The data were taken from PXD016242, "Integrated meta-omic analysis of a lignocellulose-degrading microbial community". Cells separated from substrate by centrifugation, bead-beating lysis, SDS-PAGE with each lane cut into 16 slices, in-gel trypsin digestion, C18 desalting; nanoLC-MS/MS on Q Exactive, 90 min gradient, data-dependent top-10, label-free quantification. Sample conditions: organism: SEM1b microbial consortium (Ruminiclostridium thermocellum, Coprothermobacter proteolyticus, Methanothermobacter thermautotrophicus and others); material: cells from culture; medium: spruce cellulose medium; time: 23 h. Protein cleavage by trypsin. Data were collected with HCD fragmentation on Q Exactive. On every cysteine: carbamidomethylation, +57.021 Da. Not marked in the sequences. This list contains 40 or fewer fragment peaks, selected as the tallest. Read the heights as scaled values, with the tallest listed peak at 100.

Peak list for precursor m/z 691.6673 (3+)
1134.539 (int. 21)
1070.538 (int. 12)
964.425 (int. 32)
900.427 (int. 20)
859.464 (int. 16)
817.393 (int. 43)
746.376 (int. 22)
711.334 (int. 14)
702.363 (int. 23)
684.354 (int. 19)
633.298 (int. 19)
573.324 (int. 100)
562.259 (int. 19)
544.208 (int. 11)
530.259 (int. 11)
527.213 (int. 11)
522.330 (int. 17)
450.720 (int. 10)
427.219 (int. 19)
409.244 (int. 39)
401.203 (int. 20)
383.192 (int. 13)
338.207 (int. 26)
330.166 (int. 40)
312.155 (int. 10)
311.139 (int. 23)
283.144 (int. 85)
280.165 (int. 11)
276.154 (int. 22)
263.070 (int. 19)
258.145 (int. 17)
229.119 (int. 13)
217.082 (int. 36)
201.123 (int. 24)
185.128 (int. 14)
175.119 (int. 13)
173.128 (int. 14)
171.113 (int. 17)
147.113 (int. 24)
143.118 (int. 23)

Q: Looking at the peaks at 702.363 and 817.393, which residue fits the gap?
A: The gap is 115.030, which matches aspartate (D), residue mass 115.027.

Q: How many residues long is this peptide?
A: Its length is 18 residues.

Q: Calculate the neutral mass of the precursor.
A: 2071.980 Da = 3 × (m/z − 1.00728).

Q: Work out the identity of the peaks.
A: 147.113 [y1], 276.154 [y2], 573.324 [y5], 702.363 [y6], 817.393 [y7], 964.425 [y8], 1134.539 [y10], 311.139 [b2], 527.213 [b4], 711.334 [b6], 258.145 [y2-H2O], 684.354 [y6-H2O], 900.427 [y8-CH4SO], 530.259 [y9-H2O^2], 1070.538 [y10-CH4SO], 283.144 [a2], 143.118 [int(AV-CO)], 171.113 [int(AV)], 173.128 [int(SL-CO)], 185.128 [int(LA)], 201.123 [int(SL)], 217.082 [int(SE)], 229.119 [int(VE)], 263.070 [int(M(ox)D)], 312.155 [int(SEL-H2O)], 330.166 [int(SEL)], 401.203 [int(SELA)], 427.219 [int(EPSL)]

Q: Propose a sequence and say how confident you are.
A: FYSELAVEGLM(ox)DEPSLEK - firm, 99%

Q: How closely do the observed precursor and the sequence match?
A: Calc. m/z 691.6626, error +6.8 ppm.

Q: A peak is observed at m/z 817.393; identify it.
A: m/z 817.393 = y7; the last 7 residues (DEPSLEK), charge 1+.

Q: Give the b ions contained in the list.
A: b2, b4 and b6.

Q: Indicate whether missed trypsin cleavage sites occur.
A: There are none.